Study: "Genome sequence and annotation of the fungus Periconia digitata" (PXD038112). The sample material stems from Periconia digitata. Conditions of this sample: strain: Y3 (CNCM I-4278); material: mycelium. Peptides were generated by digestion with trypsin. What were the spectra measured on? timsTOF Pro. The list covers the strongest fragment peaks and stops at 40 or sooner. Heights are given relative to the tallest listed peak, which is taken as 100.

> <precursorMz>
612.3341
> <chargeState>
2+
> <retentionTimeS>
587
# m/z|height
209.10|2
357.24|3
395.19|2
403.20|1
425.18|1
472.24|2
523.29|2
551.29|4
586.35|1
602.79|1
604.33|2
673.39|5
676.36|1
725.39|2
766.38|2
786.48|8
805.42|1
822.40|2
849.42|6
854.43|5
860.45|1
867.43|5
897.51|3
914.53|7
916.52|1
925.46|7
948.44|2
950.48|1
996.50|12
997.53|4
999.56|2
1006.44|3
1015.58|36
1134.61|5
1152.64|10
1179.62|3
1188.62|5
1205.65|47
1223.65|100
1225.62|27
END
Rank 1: AHTQISQTPLK
Match probability: 0.99
Modified residues: none | Chemical formula: C53H90N16O17 | Theoretical neutral mass: 1222.6670 Da | Precursor error: -10.9 ppm | Share of listed intensity explained: 29% | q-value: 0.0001 | Specificity: one end was not made by the enzyme | Order taken from the database: P9-K11
Fragment matches:
| m/z | ion |
|---|---|
| 357.24 | y3 |
| 586.35 | y5 |
| 673.39 | y6 |
| 786.48 | y7 |
| 914.53 | y8 |
| 1015.58 | y9 |
| 1152.64 | y10 |
| 209.10 | b2 |
| 551.29 | b5 |
| 766.38 | b7 |
| 867.43 | b8 |
| 897.51 | y8-NH3 |
| 1134.61 | y10-H2O |
| 849.42 | b8-H2O |